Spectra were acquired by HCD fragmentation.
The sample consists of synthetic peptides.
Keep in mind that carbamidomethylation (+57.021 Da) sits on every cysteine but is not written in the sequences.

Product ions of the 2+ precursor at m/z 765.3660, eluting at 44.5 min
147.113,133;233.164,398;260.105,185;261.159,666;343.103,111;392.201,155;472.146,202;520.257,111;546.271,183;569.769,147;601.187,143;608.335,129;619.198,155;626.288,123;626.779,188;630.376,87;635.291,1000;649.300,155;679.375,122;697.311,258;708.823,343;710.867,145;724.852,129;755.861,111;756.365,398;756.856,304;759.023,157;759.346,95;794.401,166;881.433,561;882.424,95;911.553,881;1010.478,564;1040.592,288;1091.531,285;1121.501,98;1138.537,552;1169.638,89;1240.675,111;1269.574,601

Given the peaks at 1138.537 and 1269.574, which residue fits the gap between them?
That is a gap of 131.037, so it matches methionine (M) (residue mass 131.040).

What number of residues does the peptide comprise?
13 residues.

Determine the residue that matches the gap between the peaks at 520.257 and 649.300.
Spacing 129.043 -> glutamate (E), residue mass 129.043.

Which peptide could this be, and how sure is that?
IFMQESDASNFLK, probability 99%

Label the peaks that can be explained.
mz,ion
147.113,y1 +K
608.335,y5
679.375,y6 +A
794.401,y7 +D
881.433,y8 +S
1010.478,y9 +E
1138.537,y10 +Q
569.769,y10++
1269.574,y11 +M
635.291,y11++
708.823,y12++ +F
261.159,b2 +IF
392.201,b3 +M
520.257,b4 +Q
649.300,b5 +E
1121.501,y10-NH3
626.288,y11-H2O++
626.779,y11-NH3++
233.164,a2
756.365,prec-H2O++
756.856,prec-NH3++
260.105,internal MQ

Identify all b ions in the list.
b2, b3, b4 and b5.

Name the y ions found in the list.
y1, y5, y6, y7, y8, y9, y10, y11 and y12.

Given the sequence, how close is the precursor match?
By calculation the m/z is 765.3689, which means an error of -3.7 ppm.

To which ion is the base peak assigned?
The ion observed at m/z 635.291 is y11++. It represents the last 11 residues (MQESDASNFLK), charge 2+.